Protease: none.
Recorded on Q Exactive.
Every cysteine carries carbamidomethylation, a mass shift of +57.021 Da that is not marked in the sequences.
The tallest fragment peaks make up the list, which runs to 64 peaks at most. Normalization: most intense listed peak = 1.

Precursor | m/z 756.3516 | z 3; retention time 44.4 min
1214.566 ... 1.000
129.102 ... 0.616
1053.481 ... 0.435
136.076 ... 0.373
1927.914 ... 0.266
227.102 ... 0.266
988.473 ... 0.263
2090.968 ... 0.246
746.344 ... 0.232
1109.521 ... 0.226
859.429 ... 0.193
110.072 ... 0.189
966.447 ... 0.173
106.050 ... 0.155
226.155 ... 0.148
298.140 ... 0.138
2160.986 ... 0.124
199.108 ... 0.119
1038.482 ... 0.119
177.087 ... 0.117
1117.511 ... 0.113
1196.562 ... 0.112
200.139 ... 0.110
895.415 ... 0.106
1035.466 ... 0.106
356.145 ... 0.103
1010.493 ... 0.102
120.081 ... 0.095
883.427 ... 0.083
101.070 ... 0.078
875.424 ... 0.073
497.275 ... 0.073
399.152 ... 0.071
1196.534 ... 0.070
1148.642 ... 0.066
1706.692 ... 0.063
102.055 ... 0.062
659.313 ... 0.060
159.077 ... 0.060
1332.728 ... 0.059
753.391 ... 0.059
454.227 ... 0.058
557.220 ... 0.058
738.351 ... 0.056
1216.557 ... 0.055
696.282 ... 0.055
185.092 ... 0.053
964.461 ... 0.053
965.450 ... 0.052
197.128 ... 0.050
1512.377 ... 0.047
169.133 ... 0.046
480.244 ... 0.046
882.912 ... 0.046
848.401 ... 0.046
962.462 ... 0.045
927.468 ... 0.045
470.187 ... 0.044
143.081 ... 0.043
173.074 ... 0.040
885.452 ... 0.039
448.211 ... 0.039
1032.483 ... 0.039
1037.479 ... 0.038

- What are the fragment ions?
  y1 = 106.050, y2 = 177.087, y5 = 659.313, y6 = 746.344, y7 = 859.429, y8 = 988.473, y9 = 1117.511, y10 = 1214.566, b2 = 200.139, b5 = 497.275, b9 = 895.415, b9(2+) = 448.211, b10 = 966.447, b11 = 1053.481, b17(2+) = 882.912, b18 = 1927.914, b18(2+) = 964.461, b19 = 2090.968, y2-H2O = 159.077, y10-H2O = 1196.562, b5-NH3 = 480.244, b11-H2O = 1035.466, b19-NH3(2+) = 1037.479, int SP = 185.092, int PE-CO = 199.108, int KP = 226.155, int PE = 227.102, int PEA = 298.140, int PEE = 356.145, int PGED = 399.152, int PGEDA = 470.187, int PGEDAS = 557.220, Imm-E = 102.055, Imm-Y = 136.076

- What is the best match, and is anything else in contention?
  AKPEAPGEDASPEELSRYYAS, 98%

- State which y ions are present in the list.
  y1, y2, y5, y6, y7, y8, y9 and y10.

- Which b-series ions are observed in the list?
  b2, b5, b9, b10, b11, b17, b18 and b19.

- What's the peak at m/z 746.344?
  The annotation at m/z 746.344 is y6, which stands for the last 6 residues (SRYYAS), charge 1+.